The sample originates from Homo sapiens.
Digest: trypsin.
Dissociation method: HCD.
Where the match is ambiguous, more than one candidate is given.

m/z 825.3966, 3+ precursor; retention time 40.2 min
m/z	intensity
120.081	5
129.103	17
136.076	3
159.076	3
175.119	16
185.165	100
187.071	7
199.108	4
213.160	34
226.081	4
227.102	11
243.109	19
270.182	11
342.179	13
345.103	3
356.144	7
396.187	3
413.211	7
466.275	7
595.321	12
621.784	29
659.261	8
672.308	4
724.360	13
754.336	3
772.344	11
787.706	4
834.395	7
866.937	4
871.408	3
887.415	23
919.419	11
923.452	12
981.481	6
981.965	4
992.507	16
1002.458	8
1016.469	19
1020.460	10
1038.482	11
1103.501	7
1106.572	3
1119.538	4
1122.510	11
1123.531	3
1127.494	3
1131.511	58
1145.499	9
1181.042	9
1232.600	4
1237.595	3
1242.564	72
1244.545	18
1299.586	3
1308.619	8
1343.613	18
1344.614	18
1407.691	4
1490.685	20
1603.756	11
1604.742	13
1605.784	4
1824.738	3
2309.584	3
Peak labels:
m/z 120.081: F immonium
m/z 136.076: Y immonium
m/z 159.076: internal GE-CO
m/z 175.119: y1
m/z 185.165: a2
m/z 187.071: internal GE
m/z 199.108: internal TP
m/z 213.160: b2
m/z 227.102: internal PE
m/z 270.182: b3
m/z 345.103: internal DDGG
m/z 356.144: internal PEE
m/z 466.275: y3
m/z 595.321: y4
m/z 621.784: y9(2+)
m/z 672.308: y10(2+)
m/z 724.360: y5
m/z 871.408: b9
m/z 887.415: y6
m/z 923.452: y15(2+)
m/z 1016.469: y7
m/z 1038.482: y17(2+)
m/z 1122.510: y19-H2O(2+)
m/z 1127.494: y8-H2O
m/z 1131.511: y19(2+)
m/z 1145.499: y8
m/z 1181.042: y20(2+)
m/z 1232.600: b12
m/z 1237.595: parent(2+)
m/z 1242.564: y9
m/z 1343.613: y10
m/z 1344.614: y10 M+1
m/z 1490.685: y11
m/z 1603.756: y12
Candidate: IVGEDDGGKLFTPEEYEEYKR
Confidence: 99%
Other candidates: nothing close
Modified residues: none | Chemical formula: C110H164N26O39 | Mass error: +1.2 ppm | Cleavages seen: 16 of 20 | Protein match: Protein FAM221A (FAM221A, A4D161) | Residues: 23-43 | Protein's organism: Homo sapiens | Residues the ladder does not order: G7-K9, Y19-K20